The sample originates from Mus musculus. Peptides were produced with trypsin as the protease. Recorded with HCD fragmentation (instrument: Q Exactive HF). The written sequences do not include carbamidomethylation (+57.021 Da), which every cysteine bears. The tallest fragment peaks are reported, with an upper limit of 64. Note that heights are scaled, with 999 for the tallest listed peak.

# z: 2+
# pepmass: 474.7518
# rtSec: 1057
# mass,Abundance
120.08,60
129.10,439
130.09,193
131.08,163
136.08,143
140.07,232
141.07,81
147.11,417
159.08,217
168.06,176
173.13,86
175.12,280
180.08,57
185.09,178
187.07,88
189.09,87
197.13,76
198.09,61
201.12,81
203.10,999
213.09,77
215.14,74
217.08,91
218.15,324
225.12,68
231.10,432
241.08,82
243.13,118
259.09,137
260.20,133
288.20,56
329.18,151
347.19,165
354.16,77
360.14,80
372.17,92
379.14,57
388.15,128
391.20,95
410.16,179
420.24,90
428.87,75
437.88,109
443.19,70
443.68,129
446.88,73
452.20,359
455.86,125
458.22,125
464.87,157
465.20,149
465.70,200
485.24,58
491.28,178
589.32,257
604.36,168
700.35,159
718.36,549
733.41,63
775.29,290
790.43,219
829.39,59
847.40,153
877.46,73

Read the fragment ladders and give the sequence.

Since the precursor at m/z 474.7518 has charge 2+, its neutral mass is 947.489 Da.

y series (read from the C-terminus; start 19.018, water plus a proton):
y1 147.11: +128.09 = K
y ion 420.24: +273.13 = a gap that fits C(+57.02) + L/I, or S + W (order open)
y ion 491.28: +71.04 = A
y ion 604.36: +113.08 = L/I
y ion 733.41: +129.05 = E
y ion 790.43: +57.02 = G
y ion 877.46: +87.03 = S
Between the last y ion and the whole peptide (MH+): 71.04 = A

The b series is read from the N-terminus and starts from a proton (1.007):
b2 159.08: +158.07 = a gap that fits A + S, or G + T (order open)
b ion 458.22: +299.14 = an unresolved gap

So far the sequence reads ASGELA{273.13}K, with masses in place of the unread parts. I and L are not distinguished.

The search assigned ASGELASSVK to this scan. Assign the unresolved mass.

273.13 = SSV (calculated 273.132)
Whole peptide: calculated 947.492 Da, measured 947.489.

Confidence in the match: 99%
Peak labels:
mz,ion
129.10,y1-H2O
147.11,y1
790.43,y8
159.08,b2
130.09,y1-NH3
491.28,y5
604.36,y6
131.08,a2
458.22,b5
420.24,y4
141.07,b2-H2O
877.46,y9
733.41,y7
198.09,b3-H2O
Probable co-eluting peptide: TEELEEAK (2+), giving y2 218.15, b2 231.10, y3 347.19, b3 360.14, y5 589.32, y6 718.36, y7 847.40